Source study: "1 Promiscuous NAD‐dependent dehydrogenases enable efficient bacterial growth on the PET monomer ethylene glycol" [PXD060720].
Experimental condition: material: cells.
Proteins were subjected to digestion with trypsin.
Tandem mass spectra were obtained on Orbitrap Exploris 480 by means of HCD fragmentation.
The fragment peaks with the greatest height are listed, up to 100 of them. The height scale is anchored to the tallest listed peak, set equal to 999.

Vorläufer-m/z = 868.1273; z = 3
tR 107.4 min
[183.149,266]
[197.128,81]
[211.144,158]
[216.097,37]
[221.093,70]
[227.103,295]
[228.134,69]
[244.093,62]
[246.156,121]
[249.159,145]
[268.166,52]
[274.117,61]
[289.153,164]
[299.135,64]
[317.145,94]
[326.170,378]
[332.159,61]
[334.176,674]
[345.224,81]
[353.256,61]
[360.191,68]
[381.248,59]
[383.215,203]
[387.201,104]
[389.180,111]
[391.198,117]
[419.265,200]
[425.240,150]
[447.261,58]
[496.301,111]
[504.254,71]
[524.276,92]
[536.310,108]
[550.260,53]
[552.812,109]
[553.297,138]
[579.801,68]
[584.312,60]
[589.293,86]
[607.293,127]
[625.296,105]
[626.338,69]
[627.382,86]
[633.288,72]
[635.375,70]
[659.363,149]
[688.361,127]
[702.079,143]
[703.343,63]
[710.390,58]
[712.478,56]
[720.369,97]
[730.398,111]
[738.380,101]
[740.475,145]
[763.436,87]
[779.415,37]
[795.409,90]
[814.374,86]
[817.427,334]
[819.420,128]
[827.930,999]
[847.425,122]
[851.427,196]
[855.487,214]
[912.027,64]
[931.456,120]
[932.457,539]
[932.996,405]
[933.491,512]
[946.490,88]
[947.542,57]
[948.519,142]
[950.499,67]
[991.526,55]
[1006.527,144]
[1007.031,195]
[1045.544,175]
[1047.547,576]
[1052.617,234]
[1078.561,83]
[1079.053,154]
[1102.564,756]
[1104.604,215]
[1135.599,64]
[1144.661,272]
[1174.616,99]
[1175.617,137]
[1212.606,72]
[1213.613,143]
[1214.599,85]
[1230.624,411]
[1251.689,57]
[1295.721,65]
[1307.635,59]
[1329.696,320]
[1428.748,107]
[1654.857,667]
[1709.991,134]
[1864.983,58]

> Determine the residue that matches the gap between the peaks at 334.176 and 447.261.
The spacing of 113.085 matches leucine or isoleucine (L/I), whose residue mass is 113.084.

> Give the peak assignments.
246.156 (y2), 383.215 (y3), 496.301 (y4), 659.363 (y5), 730.398 (y6), 817.427 (y7), 932.457 (y8), 1045.544 (y9), 1102.564 (y10), 1230.624 (y11), 1329.696 (y12), 1428.748 (y13), 1654.857 (y15), 827.930 (y15 2+), 1864.983 (y17), 932.996 (y17 2+), 1006.527 (y18 2+), 1078.561 (y20 2+), 334.176 (b3), 447.261 (b4), 738.380 (b7), 948.519 (b9), 1174.616 (b11), 1212.606 (y11-H2O), 819.420 (y15-NH3 2+), 720.369 (b7-H2O), 419.265 (a4), 710.390 (a7), 183.149 (internal-PI-CO), 211.144 (internal-PI), 221.093 (internal-GY), 227.103 (internal-PE), 228.134 (internal-VQ), 326.170 (internal-PEV), 332.159 (internal-SFP), 389.180 (internal-GSFP), 391.198 (internal-GYIG), 425.240 (internal-PEVV), 536.310 (internal-PIPEV), 553.297 (internal-PEVVQ), 635.375 (internal-PIPEVV), 933.491 (y17 2+ isotope), 1007.031 (y18 2+ isotope), 1079.053 (y20 2+ isotope), 1175.617 (b11 isotope)

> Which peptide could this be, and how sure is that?
IGYIGSFPIPEVVQGIN(+0.98)SAYIHAR, probability 99%